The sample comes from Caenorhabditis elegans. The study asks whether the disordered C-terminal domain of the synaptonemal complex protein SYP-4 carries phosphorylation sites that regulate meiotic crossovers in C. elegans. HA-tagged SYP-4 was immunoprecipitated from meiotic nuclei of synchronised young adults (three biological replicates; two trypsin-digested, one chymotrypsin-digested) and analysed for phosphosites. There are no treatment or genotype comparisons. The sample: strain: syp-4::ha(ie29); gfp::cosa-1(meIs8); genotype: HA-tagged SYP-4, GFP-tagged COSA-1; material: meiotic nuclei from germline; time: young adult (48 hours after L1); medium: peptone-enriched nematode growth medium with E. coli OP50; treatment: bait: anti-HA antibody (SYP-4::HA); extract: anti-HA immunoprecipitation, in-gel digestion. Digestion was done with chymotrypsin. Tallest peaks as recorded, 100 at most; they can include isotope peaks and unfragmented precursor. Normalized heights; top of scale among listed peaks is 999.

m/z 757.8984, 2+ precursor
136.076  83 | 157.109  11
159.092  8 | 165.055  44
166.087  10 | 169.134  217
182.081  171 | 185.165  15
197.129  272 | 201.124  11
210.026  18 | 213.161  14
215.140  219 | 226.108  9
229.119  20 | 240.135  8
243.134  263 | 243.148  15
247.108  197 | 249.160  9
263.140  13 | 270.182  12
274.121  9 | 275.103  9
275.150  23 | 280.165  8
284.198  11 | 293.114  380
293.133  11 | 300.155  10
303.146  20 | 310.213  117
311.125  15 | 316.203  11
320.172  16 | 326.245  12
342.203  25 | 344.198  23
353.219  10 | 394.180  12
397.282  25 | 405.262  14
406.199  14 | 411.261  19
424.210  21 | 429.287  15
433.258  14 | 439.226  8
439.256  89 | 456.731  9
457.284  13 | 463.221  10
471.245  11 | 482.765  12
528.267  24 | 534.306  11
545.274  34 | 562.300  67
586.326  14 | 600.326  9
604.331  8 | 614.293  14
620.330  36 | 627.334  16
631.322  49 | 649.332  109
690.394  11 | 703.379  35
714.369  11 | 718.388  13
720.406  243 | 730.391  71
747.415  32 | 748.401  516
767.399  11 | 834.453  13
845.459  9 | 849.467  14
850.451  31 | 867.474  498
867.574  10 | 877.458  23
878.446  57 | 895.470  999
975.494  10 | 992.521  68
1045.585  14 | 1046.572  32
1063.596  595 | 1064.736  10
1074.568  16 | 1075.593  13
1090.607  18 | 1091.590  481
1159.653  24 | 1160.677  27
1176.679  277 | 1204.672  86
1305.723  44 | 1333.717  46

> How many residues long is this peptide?
The peptide is 12 residues long.

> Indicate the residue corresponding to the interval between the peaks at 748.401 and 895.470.
Observed difference: 147.069. Matching residue: phenylalanine (F). Residue mass: 147.068.

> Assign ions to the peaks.
y1+ 182.081
y2+ 311.125
y3+ 424.210
y5+ 620.330
y6+ 767.399
b2+ 320.172
b3+ 433.258
b4+ 562.300
b5+ 649.332
b6+ 748.401
b7+ 895.470
b8+ 992.521
b9+ 1091.590
b10+ 1204.672
b11+ 1333.717
y2-H2O+ 293.114
y3-H2O+ 406.199
b2-NH3+ 303.146
b4-NH3+ 545.274
b5-H2O+ 631.322
b6-H2O+ 730.391
b7-H2O+ 877.458
b7-NH3+ 878.446
b8-NH3+ 975.494
b9-NH3+ 1074.568
a3+ 405.262
a4+ 534.306
a6+ 720.406
a7+ 867.474
a9+ 1063.596
a10+ 1176.679
a11+ 1305.723
int. PV-CO 169.134
int. VL-CO 185.165
int. PV 197.129
int. VL 213.161
int. IE-CO 215.140
int. IE 243.134
int. PVL 310.213
int. VLE 342.203
int. VFP 344.198
int. PVLE 439.256
int. FPVL 457.284
int. ESVF 463.221
Y immonium 136.076

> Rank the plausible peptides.
  RYIESVFPVLEY | confident

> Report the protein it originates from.
DUF19 domain-containing protein (CELE_F55B11.3, O17893), residues 50 to 61.

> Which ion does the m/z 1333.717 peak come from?
The signal at m/z 1333.717 is annotated b11+: the first 11 residues (RYIESVFPVLE), charge 1+.

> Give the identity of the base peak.
The signal at m/z 895.470 is annotated b7+: the first 7 residues (RYIESVF), charge 1+.